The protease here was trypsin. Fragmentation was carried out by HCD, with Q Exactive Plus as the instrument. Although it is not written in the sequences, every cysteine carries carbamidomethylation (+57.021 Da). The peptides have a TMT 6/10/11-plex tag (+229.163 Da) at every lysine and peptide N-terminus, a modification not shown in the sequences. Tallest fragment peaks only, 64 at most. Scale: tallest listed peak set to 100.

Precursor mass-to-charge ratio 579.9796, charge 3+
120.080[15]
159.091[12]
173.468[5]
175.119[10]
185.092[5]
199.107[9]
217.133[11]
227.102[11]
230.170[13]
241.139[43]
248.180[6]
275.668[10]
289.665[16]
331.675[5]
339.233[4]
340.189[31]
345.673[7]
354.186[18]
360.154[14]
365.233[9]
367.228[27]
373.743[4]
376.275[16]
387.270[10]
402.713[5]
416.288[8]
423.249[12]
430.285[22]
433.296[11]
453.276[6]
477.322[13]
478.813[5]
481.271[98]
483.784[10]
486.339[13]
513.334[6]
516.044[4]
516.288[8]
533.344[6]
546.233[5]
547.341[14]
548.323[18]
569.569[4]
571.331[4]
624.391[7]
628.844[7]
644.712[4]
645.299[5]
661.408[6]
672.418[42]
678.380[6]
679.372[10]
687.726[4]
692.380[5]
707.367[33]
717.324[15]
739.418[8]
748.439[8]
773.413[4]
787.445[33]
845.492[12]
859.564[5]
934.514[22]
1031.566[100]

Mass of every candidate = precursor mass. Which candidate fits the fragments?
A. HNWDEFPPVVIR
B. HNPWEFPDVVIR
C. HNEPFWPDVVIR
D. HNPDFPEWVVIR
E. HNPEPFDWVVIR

E, sequence HNPEPFDWVVIR. Matched b and y fragment ions: 6 for A, 9 for B, 10 for C, 8 for D and 15 for E.

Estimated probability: 0.99
Labelled peaks:
* 120.080 = imm(F)
* 159.091 = imm(W)
* 175.119 = y1
* 199.107 = internal-PE-CO
* 227.102 = internal-PE
* 230.170 = cleaved tag
* 241.139 = b2(2+)
* 289.665 = b3(2+)
* 339.233 = a1
* 345.673 = b4-NH3(2+)
* 354.186 = b4(2+)
* 360.154 = internal-PFD
* 367.228 = b1
* 387.270 = y3
* 402.713 = b5(2+)
* 453.276 = a2
* 481.271 = b2
* 486.339 = y4
* 516.288 = y8(2+)
* 546.233 = internal-PFDW
* 645.299 = internal-PFDWV
* 672.418 = y5
* 679.372 = a4
* 707.367 = b4
* 787.445 = y6
* 934.514 = y7
* 1031.566 = y8